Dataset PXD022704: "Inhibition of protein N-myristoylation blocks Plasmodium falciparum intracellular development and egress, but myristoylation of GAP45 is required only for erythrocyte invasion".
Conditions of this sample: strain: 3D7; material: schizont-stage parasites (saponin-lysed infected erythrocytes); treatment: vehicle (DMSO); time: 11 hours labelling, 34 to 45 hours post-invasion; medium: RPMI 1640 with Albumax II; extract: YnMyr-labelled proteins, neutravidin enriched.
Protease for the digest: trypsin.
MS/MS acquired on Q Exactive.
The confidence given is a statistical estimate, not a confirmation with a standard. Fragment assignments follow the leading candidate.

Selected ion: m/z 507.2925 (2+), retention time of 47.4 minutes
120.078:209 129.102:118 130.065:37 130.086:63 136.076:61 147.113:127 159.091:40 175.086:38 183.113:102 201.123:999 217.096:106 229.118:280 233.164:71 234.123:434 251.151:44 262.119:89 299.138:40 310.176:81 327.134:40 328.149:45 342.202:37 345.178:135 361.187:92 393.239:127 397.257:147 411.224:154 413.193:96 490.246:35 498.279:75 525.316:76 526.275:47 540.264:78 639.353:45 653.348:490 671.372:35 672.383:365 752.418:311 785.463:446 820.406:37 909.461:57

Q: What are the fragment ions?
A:
147.113 → y1 +K
397.257 → y3 +HL
525.316 → y4 +Q
672.383 → y5 +F
785.463 → y6 +L
393.239 → y6++
229.118 → b2 +DI
342.202 → b3 +L
129.102 → y1-H2O
130.086 → y1-NH3
201.123 → a2
251.151 → HL internal
413.193 → FQH internal
526.275 → LFQH internal
120.078 → imm F

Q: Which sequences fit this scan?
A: DILFQHLK
Confidence: firm
Likely co-fragmented peptide: NFVLETYK (2+, m/z 507.27): b2 262.119, y2 310.176, b3 361.187, y3 411.224, y4 540.264, y5 653.348, y6 752.418